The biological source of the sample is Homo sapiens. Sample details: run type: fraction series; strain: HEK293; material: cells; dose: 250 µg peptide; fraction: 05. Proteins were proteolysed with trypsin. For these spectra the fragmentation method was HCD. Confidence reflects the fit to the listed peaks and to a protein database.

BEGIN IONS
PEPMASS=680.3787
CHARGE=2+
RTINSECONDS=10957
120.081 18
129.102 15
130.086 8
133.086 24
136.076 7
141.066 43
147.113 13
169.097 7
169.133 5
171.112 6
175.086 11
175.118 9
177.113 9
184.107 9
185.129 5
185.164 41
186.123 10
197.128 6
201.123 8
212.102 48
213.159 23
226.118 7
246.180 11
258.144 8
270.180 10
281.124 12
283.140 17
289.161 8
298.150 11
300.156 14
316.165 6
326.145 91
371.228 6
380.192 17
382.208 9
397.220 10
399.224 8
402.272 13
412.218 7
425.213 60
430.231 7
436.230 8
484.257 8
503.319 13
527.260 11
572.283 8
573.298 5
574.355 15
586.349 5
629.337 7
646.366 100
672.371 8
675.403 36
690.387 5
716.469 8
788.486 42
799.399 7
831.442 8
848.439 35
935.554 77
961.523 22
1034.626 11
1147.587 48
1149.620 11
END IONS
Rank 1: [Carbamyl]-PANVFITATGVVK
Confidence in the match: 0.90
Lower-ranked matches: none
Mods: carbamylation on the N-terminus; Elemental formula: C62H102N16O18; Share of listed intensity explained: 48%; Bonds covered: 11 of 12; Neutral mass: 1358.743 Da; Residues whose order the peaks leave open: G10-V11
Annotated peaks: 120.081: Imm-F; 129.102: y1-H2O; 130.086: y1-NH3; 141.066: b1; 147.113: y1; 184.107: a2; 212.102: b2; 246.180: y2; 258.144: internal TGV; 298.150: a3; 326.145: b3; 397.220: a4; 402.272: y4; 425.213: b4; 503.319: y5; 572.283: b5; 574.355: y6; 675.403: y7; 788.486: y8; 935.554: y9; 1034.626: y10